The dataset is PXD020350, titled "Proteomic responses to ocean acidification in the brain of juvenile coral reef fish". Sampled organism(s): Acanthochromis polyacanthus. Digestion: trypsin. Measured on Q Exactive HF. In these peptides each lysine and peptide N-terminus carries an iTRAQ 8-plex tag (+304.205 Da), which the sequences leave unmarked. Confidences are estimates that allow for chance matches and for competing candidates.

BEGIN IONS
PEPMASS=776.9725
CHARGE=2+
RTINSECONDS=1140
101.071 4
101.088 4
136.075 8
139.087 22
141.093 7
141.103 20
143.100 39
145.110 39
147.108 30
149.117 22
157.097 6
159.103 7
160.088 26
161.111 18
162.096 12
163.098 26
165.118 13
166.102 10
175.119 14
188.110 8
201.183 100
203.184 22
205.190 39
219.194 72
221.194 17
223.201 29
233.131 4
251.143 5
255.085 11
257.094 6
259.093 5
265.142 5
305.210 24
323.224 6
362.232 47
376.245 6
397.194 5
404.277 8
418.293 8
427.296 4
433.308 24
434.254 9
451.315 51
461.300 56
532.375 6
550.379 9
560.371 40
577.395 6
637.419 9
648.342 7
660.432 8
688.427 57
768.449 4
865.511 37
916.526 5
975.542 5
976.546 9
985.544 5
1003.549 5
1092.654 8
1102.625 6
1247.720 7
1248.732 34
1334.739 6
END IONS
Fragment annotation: 451.315 -> y1 +K; 550.379 -> y2 +V; 637.419 -> y3 +S; 768.449 -> y4 +M; 865.511 -> y5 +P; 1092.654 -> y7 +VQ; 362.232 -> b1 +G; 461.300 -> b2 +V; 560.371 -> b3 +V; 688.427 -> b4 +Q; 916.526 -> b6 +PM; 1003.549 -> b7 +S; 1102.625 -> b8 +V; 975.542 -> y6-H2O; 976.546 -> y6-NH3; 985.544 -> b7-H2O; 433.308 -> a2; 532.375 -> a3; 660.432 -> a4; 101.071 -> Imm-Q; 305.210 -> cleaved tag
Proposed peptides:
  GVVQPMSVK 99%
Mods: only the fixed ones
Elemental formula: C55[13C]14H121N17[15N]2O18S
Precursor error: +2.3 ppm
Explained intensity: 36%
Bonds covered: 8 of 8
Neutral mass: 1551.930 Da
Order not shown by the fragments: none